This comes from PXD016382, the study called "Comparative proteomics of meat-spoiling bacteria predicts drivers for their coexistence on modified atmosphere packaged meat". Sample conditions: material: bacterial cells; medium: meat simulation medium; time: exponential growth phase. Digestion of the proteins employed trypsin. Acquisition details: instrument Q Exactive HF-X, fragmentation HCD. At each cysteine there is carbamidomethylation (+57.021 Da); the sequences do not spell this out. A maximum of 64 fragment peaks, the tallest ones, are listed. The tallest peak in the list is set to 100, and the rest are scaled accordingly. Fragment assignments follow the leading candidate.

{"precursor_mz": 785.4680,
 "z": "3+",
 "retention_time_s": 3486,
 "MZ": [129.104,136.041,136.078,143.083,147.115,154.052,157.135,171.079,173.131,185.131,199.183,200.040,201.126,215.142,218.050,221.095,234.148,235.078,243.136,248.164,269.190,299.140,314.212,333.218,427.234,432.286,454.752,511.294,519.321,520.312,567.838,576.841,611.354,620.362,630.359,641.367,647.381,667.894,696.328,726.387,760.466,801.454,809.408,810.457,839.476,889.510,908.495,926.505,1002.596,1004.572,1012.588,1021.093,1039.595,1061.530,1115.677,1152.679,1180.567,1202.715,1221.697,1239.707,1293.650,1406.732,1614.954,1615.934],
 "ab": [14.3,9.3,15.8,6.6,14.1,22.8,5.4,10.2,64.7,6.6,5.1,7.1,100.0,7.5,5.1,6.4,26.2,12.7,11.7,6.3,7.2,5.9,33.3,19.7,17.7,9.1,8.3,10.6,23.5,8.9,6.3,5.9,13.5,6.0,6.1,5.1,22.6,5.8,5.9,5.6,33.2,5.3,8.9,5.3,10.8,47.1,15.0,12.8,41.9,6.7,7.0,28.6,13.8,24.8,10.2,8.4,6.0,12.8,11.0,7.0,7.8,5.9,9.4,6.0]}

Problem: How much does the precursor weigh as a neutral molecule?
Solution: Mass (neutral) 2353.382 Da, computed as (m/z − 1.00728) × 3.

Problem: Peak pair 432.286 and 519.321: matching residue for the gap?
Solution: The spacing comes out at 87.035. That corresponds to serine (S), residue mass 87.032.

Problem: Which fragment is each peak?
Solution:
y1-H2O	129.104
y1	147.115
a2	173.131
b2	201.126
internal TL	215.142
y2	234.148
internal LE	243.136
internal PSN	299.140
b3	314.212
y3	333.218
internal PSNK	427.234
y4	432.286
b10-H2O^2	511.294
y5	519.321
b11-H2O^2	567.838
b11^2	576.841
b12-H2O^2	611.354
b12^2	620.362
y6-NH3	630.359
y6	647.381
b13-H2O^2	667.894
y7	760.466
y8	889.510
y9	1002.596
y19-NH3^2	1012.588
y19^2	1021.093
b10	1039.595
y10	1115.677
b11	1152.679
y11	1202.715
b12-H2O	1221.697
b12	1239.707
y15	1614.954

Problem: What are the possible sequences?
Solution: SILPSNKPTTLSILEIQSVVSK
Estimated confidence: confident

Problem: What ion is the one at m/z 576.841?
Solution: The peak at m/z 576.841 is b11^2: the first 11 residues (SILPSNKPTTL), charge 2+.

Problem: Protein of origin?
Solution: Chromosomal replication initiator protein DnaA (dnaA, A0AAW9K941, Carnobacterium maltaromaticum), residues 343 to 364.

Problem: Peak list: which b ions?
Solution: b2, b3, b10, b11 and b12.